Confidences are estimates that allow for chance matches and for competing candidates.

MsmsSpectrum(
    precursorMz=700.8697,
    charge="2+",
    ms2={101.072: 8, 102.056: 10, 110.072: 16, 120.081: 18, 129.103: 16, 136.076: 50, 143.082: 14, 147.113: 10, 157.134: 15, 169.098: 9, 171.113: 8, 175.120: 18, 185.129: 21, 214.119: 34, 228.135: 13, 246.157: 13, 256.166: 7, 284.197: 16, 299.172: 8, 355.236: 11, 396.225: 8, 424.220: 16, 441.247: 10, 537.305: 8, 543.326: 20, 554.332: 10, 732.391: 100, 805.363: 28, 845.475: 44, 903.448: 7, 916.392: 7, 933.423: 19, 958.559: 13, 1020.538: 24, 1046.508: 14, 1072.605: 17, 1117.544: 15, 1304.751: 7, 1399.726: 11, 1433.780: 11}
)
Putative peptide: ALVALQGLC[Carbamidomethyl]NDAR - 99%
PTMs: carbamidomethylation on C9
Calculated monoisotopic mass: 1399.7242 Da
Bond coverage: 7 of 12
From protein: Uncharacterized protein (TB927.1.3450, Q4GYM8)
Protein's organism: Trypanosoma brucei
Precursor neutral mass: 1399.725 Da
Annotated peaks: y1+ = 175.120; y2+ = 246.157; y7+ = 805.363; y8+ = 933.423; y9+ = 1046.508; y10+ = 1117.544; b2+ = 185.129; b3+ = 284.197; b4+ = 355.236; y8-NH3+ = 916.392; a2+ = 157.134; int LQG = 299.172; Imm-Q = 101.072

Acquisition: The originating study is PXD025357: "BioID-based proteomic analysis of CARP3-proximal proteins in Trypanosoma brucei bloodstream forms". Biological source: Trypanosoma brucei. Conditions of this sample: material: cells; time: bloodstream form. Digestion of the proteins employed trypsin. Measured on Q Exactive. Peaks come from MaxQuant's processed lists, in which most multiply charged fragments are given as 1+.